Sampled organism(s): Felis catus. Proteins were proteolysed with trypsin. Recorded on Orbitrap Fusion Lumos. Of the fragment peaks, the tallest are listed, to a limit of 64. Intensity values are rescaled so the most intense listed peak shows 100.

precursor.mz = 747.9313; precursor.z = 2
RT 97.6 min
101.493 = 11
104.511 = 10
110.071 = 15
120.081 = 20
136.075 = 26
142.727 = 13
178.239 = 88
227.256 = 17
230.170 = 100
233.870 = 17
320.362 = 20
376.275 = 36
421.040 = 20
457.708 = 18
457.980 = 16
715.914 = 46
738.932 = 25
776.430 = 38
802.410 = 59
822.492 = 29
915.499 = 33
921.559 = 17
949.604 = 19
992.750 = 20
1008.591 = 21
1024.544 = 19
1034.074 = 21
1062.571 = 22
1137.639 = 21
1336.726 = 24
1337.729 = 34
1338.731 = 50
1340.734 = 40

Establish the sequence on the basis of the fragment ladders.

Charge 2+ and m/z 747.9313 put the neutral mass of the precursor at 1493.848 Da.

From a start of water plus a proton (19.018), the y ions read from the C-terminal end:
y1 376.275: +357.257 = K(+229.16)
y ion 822.492: +446.217 = a gap, left open
y ion 921.559: +99.067 = V
y ion 1008.591: +87.032 = S
y ion 1137.639: +129.048 = E
MH+ exceeds the last y ion by 357.22, corresponding to possibly Q, or A + G, after taking off the terminal +229.16 (order not shown)

b series read N-terminus first; origin at a proton (1.007):
b ion 802.410: +801.403 = a gap, left open
b ion 915.499: +113.089 = L/I
b ion 1062.571: +147.072 = F
From the last b ion to the whole peptide (MH+ - H2O): 414.27 = possibly G + K(+229.16) (order not shown)

Across the two ladders, b 802.410 to the complement of y 822.492: 129.04 = E
Across the two ladders, b 1062.571 to the complement of y 376.275: 57.02 = G

Result: <gap 357.22>ESVELFGK[TMT6plex], incomplete where a mass is shown. Mass does not tell L from I, so L stands for either.

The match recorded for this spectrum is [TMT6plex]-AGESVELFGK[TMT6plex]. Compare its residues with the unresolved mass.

[TMT6plex]-AG weighs 357.222, for the gap of 357.22.
Whole peptide: calculated 1493.850 Da, measured 1493.848.

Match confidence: 99%
Marked peaks: Imm-F at 120.081; cleaved tag at 230.170; y1+ at 376.275; prec-H2O++ at 738.932; b6+ at 802.410; y5+ at 822.492; b7+ at 915.499; y6+ at 921.559; y7+ at 1008.591; b8+ at 1062.571; y8+ at 1137.639